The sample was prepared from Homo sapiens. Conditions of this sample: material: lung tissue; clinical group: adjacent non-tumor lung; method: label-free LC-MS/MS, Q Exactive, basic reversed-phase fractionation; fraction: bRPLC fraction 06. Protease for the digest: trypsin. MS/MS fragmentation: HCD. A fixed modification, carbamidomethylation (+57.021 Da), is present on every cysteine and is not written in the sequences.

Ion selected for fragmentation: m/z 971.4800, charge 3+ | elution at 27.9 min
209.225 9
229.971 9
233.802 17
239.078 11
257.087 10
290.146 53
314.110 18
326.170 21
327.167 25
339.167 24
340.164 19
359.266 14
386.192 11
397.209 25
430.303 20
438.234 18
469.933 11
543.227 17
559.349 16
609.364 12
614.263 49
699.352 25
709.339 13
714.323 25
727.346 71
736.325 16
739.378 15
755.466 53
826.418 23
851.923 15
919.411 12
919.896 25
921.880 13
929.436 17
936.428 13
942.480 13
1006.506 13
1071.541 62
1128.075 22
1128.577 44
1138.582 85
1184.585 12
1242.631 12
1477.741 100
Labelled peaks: 290.146 y(2) +DR, 714.323 y(6), 1138.582 y(10), 1477.741 y(13) +PNQ, 739.378 y(13)²⁺, 1071.541 y(19)²⁺, 1128.075 y(20)²⁺ +I, 1242.631 y(22)²⁺ +TQ, 257.087 b(3)-H2O, 314.110 b(4)-H2O, 709.339 b(14)-H2O²⁺, 327.167 internal-PTQ, 340.164 internal-PNQ, 1128.577 y(20)²⁺ isotope
Best match: (carb)-GSSGPTQINQVVSHPNQPLTITAHDDR
Match confidence: 90%
Modifications: carbamylation on the N-terminus; Formula: C121H194N40O44; Protein: Striatin-4 (STRN4, Q9NRL3); Taxon: Homo sapiens; Precursor neutral mass: 2911.418 Da; Order not shown by the fragments: G1-P5, T6-Q7, N9-H14, P15-Q17, P18-I21, T22-D25, D26-R27